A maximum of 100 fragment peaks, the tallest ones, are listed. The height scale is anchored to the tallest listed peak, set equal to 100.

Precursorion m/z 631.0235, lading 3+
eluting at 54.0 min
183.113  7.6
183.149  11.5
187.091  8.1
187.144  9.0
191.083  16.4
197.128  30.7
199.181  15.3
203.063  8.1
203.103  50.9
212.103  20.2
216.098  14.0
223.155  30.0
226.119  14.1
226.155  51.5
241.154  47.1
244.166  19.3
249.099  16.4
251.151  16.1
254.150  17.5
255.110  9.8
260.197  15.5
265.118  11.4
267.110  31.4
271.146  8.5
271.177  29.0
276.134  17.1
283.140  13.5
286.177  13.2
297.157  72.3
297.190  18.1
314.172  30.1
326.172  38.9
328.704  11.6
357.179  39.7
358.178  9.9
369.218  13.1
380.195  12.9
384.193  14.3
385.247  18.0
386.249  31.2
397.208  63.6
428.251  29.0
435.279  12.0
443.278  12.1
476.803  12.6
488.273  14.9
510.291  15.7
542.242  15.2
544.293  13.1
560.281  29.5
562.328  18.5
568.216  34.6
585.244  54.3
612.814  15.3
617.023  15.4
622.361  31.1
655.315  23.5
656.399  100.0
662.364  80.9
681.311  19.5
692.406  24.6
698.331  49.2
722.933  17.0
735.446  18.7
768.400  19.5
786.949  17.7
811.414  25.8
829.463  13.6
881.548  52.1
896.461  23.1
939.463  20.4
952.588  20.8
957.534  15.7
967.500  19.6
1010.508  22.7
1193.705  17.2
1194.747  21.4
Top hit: [Carbamyl]-FQEHIIQAPKPVEAIK
ID confidence: 75%
Alternatives: other - 25%
Peaks accounted for:
ion	m/z
y2	260.197
y6	656.399
y6++	328.704
y8	881.548
y9	952.588
y9++	476.803
b1	191.083
b4	585.244
b5	698.331
b6	811.414
b7	939.463
b8	1010.508
b4-NH3	568.216
b5-NH3	681.311
b6-H2O++	397.208
internal QAP	297.157
internal EAI	314.172
internal PVE	326.172
internal EHI	380.195
internal PVEAI	510.291
internal PKPVEA	622.361

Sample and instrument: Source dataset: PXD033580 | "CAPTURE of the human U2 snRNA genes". The sample originates from Homo sapiens. Sample details: strain: HEK293 stably expressing dCas9BAP and BirA; material: crosslinked chromatin; treatment: no guide (dCas9 alone); extract: streptavidin pull-down of biotinylated dCas9 (CAPTURE). Digest: trypsin. The measurements used Q Exactive as the mass spectrometer and HCD for fragmentation.